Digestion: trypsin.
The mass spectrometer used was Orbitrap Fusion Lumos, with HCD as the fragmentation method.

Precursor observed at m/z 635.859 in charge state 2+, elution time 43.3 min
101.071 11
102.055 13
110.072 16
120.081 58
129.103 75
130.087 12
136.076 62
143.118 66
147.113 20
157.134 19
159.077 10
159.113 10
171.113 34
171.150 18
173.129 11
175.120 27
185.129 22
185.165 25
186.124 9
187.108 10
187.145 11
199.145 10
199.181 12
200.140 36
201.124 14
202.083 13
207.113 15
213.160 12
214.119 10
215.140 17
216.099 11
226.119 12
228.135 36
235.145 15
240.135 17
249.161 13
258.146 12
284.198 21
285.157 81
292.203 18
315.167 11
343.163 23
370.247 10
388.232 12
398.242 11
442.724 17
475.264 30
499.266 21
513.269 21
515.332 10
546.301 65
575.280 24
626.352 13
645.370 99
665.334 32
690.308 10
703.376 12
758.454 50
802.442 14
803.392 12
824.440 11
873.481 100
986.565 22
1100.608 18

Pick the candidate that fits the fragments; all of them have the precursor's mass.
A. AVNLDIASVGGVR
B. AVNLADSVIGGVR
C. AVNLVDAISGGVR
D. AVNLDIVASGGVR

Chosen: D (AVNLDIVASGGVR). Matched b and y ion counts: 12 for A, 9 for B, 9 for C and 14 for D.

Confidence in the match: 0.99
Marked peaks: a2 143.118, int. AS 159.077, b2 171.113, y1 175.120, int. IV-28 185.165, int. VN-28 186.124, int. NL-28 200.140, int. SGG 202.083, int. IV 213.160, int. VN 214.119, int. ASG 216.099, int. NL 228.135, int. VAS-18 240.135, int. VAS 258.146, int. IVA 284.198, b3 285.157, int. VASG 315.167, int. NLD 343.163, a4 370.247, y4 388.232, b4 398.242, y5 475.264, b5 513.269, y6 546.301, b6 626.352, y7 645.370, y8 758.454, y9 873.481, y10 986.565, y11 1100.608